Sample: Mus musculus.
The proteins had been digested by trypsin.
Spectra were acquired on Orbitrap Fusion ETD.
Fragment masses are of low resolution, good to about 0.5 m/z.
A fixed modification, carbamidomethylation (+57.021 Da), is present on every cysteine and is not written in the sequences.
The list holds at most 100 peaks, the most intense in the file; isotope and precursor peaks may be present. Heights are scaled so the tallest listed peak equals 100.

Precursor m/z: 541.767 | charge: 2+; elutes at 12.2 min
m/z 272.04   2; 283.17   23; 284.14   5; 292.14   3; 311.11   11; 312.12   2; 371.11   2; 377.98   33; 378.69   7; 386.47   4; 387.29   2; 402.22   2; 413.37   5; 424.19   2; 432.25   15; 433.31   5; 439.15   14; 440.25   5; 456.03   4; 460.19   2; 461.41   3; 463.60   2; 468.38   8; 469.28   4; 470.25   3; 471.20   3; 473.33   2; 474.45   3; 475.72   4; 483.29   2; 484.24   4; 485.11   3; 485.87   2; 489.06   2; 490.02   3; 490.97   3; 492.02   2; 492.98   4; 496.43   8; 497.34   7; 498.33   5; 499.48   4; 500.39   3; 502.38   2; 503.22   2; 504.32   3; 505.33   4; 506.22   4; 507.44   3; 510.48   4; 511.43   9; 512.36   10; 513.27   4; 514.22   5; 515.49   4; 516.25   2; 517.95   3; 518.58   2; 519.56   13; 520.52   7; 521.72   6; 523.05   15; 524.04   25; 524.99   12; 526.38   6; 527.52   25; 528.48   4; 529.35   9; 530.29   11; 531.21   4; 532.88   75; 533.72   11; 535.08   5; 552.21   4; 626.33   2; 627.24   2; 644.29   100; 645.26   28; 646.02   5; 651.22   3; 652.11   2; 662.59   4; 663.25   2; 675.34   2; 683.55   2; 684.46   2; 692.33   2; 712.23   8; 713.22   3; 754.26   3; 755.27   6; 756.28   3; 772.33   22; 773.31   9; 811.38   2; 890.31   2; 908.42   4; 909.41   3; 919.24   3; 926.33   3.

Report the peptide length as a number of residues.
The peptide is 8 residues long.

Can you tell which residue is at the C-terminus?
R = arginine.

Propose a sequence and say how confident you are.
FYQPDKER
Certainty: almost certain

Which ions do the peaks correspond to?
283.17 -> a2; 311.11 -> b2; 432.25 -> y3; 433.31 -> y3 isotope; 439.15 -> b3; 440.25 -> b3 isotope; 530.29 -> y4-NH3; 531.21 -> y4-NH3 isotope; 532.88 -> precursor-H2O++; 626.33 -> y5-H2O; 644.29 -> y5; 645.26 -> y5 isotope; 651.22 -> b5; 652.11 -> b5 isotope; 772.33 -> y6; 773.31 -> y6 isotope; 890.31 -> b7-H2O; 908.42 -> b7

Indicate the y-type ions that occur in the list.
y3, y5 and y6.

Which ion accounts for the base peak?
It is y5 at m/z 644.29: the last 5 residues (PDKER), charge 1+.

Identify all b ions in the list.
b2, b3, b5 and b7.

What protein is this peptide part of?
Platelet-activating factor acetylhydrolase (Pla2g7, Q60963), residues 333 to 340.